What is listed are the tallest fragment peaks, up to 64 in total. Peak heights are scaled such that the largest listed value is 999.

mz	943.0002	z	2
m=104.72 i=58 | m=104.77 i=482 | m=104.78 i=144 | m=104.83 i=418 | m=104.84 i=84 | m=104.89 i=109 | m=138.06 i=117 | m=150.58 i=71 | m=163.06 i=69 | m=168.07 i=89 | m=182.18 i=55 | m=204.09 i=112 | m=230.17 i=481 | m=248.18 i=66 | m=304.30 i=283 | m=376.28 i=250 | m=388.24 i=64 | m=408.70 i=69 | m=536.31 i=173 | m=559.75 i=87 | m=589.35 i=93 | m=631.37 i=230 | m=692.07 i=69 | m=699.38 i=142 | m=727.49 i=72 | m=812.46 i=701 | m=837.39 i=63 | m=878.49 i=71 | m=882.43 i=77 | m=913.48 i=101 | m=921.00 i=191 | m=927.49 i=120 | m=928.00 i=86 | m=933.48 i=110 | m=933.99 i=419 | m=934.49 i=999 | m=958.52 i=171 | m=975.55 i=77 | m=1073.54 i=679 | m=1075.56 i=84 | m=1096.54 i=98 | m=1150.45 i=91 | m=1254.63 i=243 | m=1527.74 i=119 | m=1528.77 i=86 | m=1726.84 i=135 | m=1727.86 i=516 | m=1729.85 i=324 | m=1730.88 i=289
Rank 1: [+229.1629]-SASRPTEDLYC[+57.0215]K[+229.1629]
How sure: near certain, 99%
Monoisotopic mass: 1883.9817 Da; Mass error: +2.2 ppm; Share of listed intensity explained: 48%; Bond coverage: 7 of 11; Observed mass: 1883.986 Da; Order not fixed by the main ion series: S1-A2, S3-R4, P5-E7
Peak annotations:
376.28 y1
536.31 y2
699.38 y3
812.46 y4
927.49 y5
1254.63 y8
388.24 b2
631.37 b4
958.52 b7
1073.54 b8
933.99 parent-H2O^2
934.49 parent-NH3^2
230.17 whole tag

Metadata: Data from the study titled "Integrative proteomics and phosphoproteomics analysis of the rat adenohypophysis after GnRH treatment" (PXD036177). The analysed material came from Rattus norvegicus. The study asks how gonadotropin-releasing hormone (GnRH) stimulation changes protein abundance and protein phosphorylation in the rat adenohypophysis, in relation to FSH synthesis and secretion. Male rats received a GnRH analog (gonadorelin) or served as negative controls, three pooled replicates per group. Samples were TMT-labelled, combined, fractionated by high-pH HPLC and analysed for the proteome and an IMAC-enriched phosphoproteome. Enzyme: trypsin. The spectra come from Q Exactive HF, and fragmentation was by HCD.